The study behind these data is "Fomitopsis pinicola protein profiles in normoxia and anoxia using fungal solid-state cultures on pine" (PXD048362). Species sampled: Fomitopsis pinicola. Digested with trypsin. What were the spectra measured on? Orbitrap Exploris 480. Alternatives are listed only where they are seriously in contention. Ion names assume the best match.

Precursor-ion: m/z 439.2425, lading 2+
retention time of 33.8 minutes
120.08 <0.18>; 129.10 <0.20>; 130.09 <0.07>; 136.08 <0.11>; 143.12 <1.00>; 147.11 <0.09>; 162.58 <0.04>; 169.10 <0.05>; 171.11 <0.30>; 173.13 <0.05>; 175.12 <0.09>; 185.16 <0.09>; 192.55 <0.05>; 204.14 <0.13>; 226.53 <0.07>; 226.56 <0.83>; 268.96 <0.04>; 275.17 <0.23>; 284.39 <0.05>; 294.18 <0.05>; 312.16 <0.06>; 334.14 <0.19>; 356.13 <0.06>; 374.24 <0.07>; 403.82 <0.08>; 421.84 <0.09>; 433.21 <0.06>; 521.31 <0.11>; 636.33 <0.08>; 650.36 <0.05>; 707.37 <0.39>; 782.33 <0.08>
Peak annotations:
* 147.11 = y1
* 204.14 = y2
* 275.17 = y3
* 374.24 = y4
* 521.31 = y5
* 636.33 = y6
* 707.37 = y7
* 171.11 = b2
* 129.10 = y1-H2O
* 130.09 = y1-NH3
* 143.12 = a2
* 334.14 = internal ADF
* 120.08 = immonium F
Leading candidate: AVADFVAGK - 99%
Formula: C40H64N10O12; Monoisotopic mass: 876.4705 Da; Precursor error: -0.1 ppm; Explained intensity: 61%; Cleavages seen: 7 of 8; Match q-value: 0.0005; Order not shown by the fragments: A1-V2